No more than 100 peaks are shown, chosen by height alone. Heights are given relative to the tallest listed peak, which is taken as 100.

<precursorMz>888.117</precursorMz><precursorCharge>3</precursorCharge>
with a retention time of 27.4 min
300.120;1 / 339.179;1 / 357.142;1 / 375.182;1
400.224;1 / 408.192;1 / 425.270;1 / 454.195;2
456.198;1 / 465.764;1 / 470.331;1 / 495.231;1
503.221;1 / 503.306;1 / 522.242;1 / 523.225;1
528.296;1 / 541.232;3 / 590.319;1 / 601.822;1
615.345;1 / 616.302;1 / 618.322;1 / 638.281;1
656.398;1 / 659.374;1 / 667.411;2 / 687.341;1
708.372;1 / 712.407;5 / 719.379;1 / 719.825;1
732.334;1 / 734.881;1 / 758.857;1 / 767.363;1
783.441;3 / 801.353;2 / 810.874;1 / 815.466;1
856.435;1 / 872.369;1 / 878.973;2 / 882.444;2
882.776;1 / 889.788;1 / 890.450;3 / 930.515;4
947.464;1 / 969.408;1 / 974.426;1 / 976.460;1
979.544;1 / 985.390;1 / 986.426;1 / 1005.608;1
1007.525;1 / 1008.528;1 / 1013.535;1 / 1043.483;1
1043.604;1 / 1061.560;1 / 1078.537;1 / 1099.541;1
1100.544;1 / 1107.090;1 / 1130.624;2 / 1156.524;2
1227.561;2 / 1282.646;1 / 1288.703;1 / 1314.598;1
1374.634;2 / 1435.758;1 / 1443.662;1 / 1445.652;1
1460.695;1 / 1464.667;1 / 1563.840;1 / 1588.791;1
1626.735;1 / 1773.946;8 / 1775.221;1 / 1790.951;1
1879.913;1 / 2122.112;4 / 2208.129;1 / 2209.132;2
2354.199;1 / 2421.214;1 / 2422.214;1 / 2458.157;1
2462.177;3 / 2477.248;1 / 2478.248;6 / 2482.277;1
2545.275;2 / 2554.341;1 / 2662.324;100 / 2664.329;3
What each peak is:
| m/z | ion |
|---|---|
| 300.12 | int(PDS) |
| 357.14 | int(SGPD) |
| 400.22 | y3 |
| 454.20 | b5 |
| 465.76 | y8++ |
| 541.23 | b6 |
| 615.35 | y5 |
| 638.28 | b7 |
| 712.41 | y6 |
| 783.44 | y7 |
| 801.35 | b8 |
| 872.37 | b9 |
| 882.44 | precursor-NH3+++ |
| 882.78 | precursor-NH3+++ isotope |
| 930.52 | y8 |
| 969.41 | b10-NH3 |
| 986.43 | b10 |
| 1043.60 | y9 |
| 1061.56 | y20++ |
| 1130.62 | y10 |
| 1156.52 | b12 |
| 1227.56 | b13 |
| 1288.70 | y12 |
| 1374.63 | b14 |
| 1435.76 | y13 |
| 1443.66 | b15-H2O |
| 1563.84 | y15 |
| 1773.95 | y17-NH3 |
| 1790.95 | y17 |
| 1879.91 | b19 |
| 2122.11 | y20 |
| 2209.13 | y21 |
| 2421.21 | y23 |
| 2422.21 | y23 isotope |
| 2478.25 | y24 |
| 2662.32 | precursor |
Rank 1: PSGPDSPYANLGAFSASLFAPSKPQR - 0.99
Modified residues: none | Theoretical neutral mass: 2661.3187 Da | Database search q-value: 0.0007 | Source protein: SH3 and multiple ankyrin repeat domains protein 3 (Shank3, Q4ACU6) | Location: 923-948 | Species: Mus musculus | Precursor neutral mass: 2661.329 Da

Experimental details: The biological material was derived from Mus musculus. The sample: extract: BONCAT-labelled protein enrichment (DBCO beads). Peptides were produced with trypsin as the protease. MS used: timsTOF Pro.